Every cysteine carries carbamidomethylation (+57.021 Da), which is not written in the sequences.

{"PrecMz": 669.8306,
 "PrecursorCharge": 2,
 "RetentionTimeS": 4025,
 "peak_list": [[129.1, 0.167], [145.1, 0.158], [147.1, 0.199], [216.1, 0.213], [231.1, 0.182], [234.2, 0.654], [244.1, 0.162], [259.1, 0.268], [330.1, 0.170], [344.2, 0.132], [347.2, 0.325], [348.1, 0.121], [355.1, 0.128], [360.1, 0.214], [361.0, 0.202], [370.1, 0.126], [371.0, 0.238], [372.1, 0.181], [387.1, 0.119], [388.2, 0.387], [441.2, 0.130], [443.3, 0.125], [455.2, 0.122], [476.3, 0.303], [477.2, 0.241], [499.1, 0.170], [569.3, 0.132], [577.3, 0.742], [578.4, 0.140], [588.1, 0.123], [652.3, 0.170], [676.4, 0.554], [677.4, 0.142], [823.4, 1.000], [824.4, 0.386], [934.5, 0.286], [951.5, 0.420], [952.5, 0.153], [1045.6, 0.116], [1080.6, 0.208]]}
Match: SGNEQFVTEISK, 99%
Modified residues: none; Elemental formula: C57H91N15O22; Intensity explained: 76%; Bond coverage: 10 of 11; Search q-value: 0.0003; Taxon: Solanum lycopersicum; Observed mass: 1337.647 Da; Residues the ladder does not order: S1-G2
Labelled peaks:
129.1: y1-H2O
145.1: b2
147.1: y1
216.1: y2-H2O
231.1: a3
234.2: y2
259.1: b3
347.2: y3
360.1: a4
370.1: b4-H2O
371.0: b4-NH3
388.2: b4
476.3: y4
499.1: b5-NH3
577.3: y5
578.4: y5 M+1
676.4: y6
677.4: y6 M+1
823.4: y7
824.4: y7 M+1
934.5: y8-NH3
951.5: y8
952.5: y8 M+1
1080.6: y9

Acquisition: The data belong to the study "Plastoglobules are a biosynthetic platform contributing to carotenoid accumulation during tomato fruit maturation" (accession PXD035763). This sample is of Solanum lycopersicum origin. Sample details: strain: Micro-Tom; material: fruit plastoglobules. Protein digestion was performed with trypsin. The spectra were recorded on Orbitrap Exploris 480. Expect fragment mass errors of up to 0.5 m/z.